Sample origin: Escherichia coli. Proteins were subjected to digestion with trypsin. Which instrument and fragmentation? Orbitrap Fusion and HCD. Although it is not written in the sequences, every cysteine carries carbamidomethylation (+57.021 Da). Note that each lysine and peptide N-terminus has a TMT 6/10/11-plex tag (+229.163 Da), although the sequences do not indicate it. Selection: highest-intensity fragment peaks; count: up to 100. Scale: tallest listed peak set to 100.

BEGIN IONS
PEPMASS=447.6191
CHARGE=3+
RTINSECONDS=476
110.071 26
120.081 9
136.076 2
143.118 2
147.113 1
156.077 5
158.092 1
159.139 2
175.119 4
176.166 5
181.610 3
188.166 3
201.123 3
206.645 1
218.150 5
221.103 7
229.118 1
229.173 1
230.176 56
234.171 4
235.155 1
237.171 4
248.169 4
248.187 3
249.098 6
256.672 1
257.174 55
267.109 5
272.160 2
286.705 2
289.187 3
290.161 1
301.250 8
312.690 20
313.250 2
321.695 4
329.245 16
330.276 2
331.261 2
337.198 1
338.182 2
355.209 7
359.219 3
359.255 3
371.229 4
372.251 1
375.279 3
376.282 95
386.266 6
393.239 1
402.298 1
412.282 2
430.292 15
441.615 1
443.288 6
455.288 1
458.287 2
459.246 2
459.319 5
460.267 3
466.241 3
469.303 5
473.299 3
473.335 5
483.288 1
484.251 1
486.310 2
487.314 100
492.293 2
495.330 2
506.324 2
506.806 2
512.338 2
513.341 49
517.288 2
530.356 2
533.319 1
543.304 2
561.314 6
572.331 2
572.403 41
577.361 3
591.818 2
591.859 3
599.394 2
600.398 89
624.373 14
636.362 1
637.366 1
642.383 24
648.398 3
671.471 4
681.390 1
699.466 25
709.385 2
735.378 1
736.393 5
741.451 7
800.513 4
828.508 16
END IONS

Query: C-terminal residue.
K = lysine.

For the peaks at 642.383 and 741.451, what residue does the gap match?
It works out to 99.068, which fits valine (V) (residue mass 99.068).

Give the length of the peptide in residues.
8 residues in total.

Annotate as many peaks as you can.
376.282 y(1) +K
513.341 y(2) +H
257.174 y(2)++
642.383 y(3) +E
321.695 y(3)++
741.451 y(4) +V
371.229 y(4)++
506.806 y(7)++ +TGI
329.245 b(1) +V
430.292 b(2) +T
487.314 b(3) +G
600.398 b(4) +I
699.466 b(5) +V
828.508 b(6) +E
483.288 b(7)++ +H
359.255 y(1)-NH3
495.330 y(2)-H2O
624.373 y(3)-H2O
312.690 y(3)-H2O++
412.282 b(2)-H2O
469.303 b(3)-H2O
301.250 a(1)
402.298 a(2)
459.319 a(3)
572.403 a(4)
671.471 a(5)
800.513 a(6)
441.615 parent-H2O+++
201.123 internal VE-CO
229.118 internal VE
267.109 internal EH
110.071 imm(H)

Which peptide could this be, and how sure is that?
VTGIVEHK [0.99]

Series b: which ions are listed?
b1, b2, b3, b4, b5, b6 and b7.

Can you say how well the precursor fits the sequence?
+9.3 ppm, based on a calculated m/z of 447.6149.

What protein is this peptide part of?
Bifunctional protein GlmU (glmU, P0ACC8), residues 149 to 156.

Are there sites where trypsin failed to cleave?
Count: 0.